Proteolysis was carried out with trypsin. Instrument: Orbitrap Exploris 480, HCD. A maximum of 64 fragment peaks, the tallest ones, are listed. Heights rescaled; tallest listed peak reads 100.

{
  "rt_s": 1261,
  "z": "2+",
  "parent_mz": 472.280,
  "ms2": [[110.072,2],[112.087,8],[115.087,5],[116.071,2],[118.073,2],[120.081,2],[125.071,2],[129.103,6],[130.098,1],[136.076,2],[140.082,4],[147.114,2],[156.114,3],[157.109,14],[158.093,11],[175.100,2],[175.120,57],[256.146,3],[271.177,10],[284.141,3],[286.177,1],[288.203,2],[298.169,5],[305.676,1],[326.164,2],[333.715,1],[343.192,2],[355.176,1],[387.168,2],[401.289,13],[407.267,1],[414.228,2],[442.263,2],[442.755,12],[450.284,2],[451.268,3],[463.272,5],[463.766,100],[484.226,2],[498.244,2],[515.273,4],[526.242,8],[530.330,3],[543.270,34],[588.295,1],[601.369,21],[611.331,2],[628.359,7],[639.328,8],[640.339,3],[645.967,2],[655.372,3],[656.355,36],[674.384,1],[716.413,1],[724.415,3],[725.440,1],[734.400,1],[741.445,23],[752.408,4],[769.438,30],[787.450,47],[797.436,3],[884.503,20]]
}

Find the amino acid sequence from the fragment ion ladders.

A neutral mass of 942.545 Da follows from the precursor at m/z 472.280 with charge 2+.

Here is the y series, read from the C-terminus and starting from water plus a proton (19.018):
y1 175.120: +156.102 = R
y2 288.203: +113.083 = L/I
y3 401.289: +113.086 = L/I
y4 530.330: +129.041 = E
y5 601.369: +71.039 = A
y6 787.450: +186.081 = W
Remainder from the last y ion to MH+: 156.10 = R

b ions read from the N-terminal end; the starting point is a proton (1.007):
b2 343.192: +342.185 = possibly R + W
b3 414.228: +71.036 = A
b4 543.270: +129.042 = E
b5 656.355: +113.085 = L/I
b6 769.438: +113.083 = L/I
The last b ion falls 156.10 short of MH+ minus water, which corresponds to R

Sequence matched: RWAEILR (theoretical mass 942.540 Da). The steps do not tell L from I, so the letters chosen there are not shown by the ladders.

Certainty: 99%
Ions assigned: y(1) 175.120, y(2) 288.203, y(3) 401.289, y(4) 530.330, y(5) 601.369, y(6) 787.450, b(2) 343.192, b(3) 414.228, b(4) 543.270, b(5) 656.355, b(6) 769.438, y(1)-H2O 157.109, y(1)-NH3 158.093, y(2)-NH3 271.177, b(2)-NH3 326.164, b(4)-NH3 526.242, b(5)-NH3 639.328, b(6)-NH3 752.408, a(4) 515.273, a(5) 628.359, a(6) 741.445, precursor-H2O²⁺ 463.272, precursor-NH3²⁺ 463.766, int. WAE 387.168, imm R-NH3 112.087